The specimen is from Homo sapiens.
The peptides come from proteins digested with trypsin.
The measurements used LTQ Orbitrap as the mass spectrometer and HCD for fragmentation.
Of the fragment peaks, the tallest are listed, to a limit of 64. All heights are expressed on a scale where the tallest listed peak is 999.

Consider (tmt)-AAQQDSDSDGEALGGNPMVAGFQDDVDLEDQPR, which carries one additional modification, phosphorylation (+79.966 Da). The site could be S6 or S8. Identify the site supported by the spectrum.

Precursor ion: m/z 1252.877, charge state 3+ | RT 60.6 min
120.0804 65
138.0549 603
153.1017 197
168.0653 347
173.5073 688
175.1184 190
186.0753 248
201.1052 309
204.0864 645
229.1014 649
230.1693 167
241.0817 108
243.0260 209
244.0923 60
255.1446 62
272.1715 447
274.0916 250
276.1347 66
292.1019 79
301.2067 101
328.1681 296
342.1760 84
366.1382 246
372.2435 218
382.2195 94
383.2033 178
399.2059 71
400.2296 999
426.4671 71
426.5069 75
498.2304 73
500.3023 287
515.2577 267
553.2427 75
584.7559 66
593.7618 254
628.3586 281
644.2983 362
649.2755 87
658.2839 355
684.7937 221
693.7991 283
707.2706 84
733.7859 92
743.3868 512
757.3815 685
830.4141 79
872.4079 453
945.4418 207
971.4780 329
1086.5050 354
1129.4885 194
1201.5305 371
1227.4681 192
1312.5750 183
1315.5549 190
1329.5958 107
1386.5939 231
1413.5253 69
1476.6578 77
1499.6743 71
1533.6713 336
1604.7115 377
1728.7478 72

Putting the modification on S8 matches b6+ at 830.4141 and b7+ at 945.4418; putting it on S6 does not. Site = S8; peptide = (tmt)-AAQQDSDS(ph)DGEALGGNPMVAGFQDDVDLEDQPR.

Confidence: 0.98
Peak assignments: 120.0804 -> imm F, 175.1184 -> y1+, 201.1052 -> int PM-CO, 229.1014 -> int PM, 230.1693 -> cleaved tag, 244.0923 -> int QD, 255.1446 -> y2-NH3+, 272.1715 -> y2+, 276.1347 -> int FQ, 301.2067 -> b1+, 328.1681 -> int PMV, 342.1760 -> int LGGN, 372.2435 -> b2+, 382.2195 -> y3-H2O+, 383.2033 -> y3-NH3+, 399.2059 -> int PMVA, 400.2296 -> y3+, 498.2304 -> y4-NH3+, 500.3023 -> b3+, 515.2577 -> y4+, 628.3586 -> b4+, 644.2983 -> y5+, 743.3868 -> b5+, 757.3815 -> y6+, 830.4141 -> b6+, 872.4079 -> y7+, 945.4418 -> b7+, 971.4780 -> y8+, 1086.5050 -> y9+, 1129.4885 -> b9-H3PO4+, 1201.5305 -> y10+, 1227.4681 -> b9+, 1315.5549 -> b11-H3PO4+, 1329.5958 -> y11+, 1386.5939 -> b12-H3PO4+, 1413.5253 -> b11+, 1476.6578 -> y12+, 1499.6743 -> b13-H3PO4+, 1533.6713 -> y13+, 1604.7115 -> y14+